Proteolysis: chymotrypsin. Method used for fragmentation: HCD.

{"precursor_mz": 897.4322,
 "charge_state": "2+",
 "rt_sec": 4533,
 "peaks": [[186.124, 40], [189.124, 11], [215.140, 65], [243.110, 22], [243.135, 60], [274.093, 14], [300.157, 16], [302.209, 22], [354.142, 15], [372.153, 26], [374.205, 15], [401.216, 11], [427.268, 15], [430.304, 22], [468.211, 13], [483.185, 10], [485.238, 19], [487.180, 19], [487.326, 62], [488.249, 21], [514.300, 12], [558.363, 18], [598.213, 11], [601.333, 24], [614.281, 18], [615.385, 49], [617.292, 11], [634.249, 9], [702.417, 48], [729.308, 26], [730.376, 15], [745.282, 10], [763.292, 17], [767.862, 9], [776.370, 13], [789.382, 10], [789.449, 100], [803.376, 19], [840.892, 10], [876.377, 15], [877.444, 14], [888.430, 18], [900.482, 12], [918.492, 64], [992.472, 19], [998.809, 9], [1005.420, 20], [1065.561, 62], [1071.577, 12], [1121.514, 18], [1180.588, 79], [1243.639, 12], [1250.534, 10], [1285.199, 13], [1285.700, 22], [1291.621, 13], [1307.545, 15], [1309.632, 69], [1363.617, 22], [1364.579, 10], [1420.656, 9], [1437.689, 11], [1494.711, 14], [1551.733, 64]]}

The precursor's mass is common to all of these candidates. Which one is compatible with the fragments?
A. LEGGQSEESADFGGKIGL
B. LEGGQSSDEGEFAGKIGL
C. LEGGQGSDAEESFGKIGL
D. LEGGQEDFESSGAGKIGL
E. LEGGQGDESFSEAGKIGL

Option D. Count the b and y ions that match: 17 for A, 17 for B, 16 for C, 26 for D and 17 for E.

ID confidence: 99%
Labelled peaks: [(189.124, "y2"), (302.209, "y3"), (430.304, "y4"), (487.326, "y5"), (558.363, "y6"), (615.385, "y7"), (702.417, "y8"), (789.449, "y9"), (918.492, "y10"), (1065.561, "y11"), (1180.588, "y12"), (1309.632, "y13"), (1437.689, "y14"), (1494.711, "y15"), (1551.733, "y16"), (776.370, "y16^2"), (840.892, "y17^2"), (243.135, "b2"), (300.157, "b3"), (485.238, "b5"), (614.281, "b6"), (729.308, "b7"), (876.377, "b8"), (1005.420, "b9"), (1307.545, "b13"), (803.376, "b16^2"), (900.482, "y10-H2O"), (1291.621, "y13-H2O"), (1420.656, "y14-NH3"), (767.862, "y16-NH3^2"), (468.211, "b5-NH3"), (215.140, "a2"), (888.430, "p-H2O^2"), (186.124, "int GK"), (243.110, "int GGQ"), (372.153, "int EGGQ")]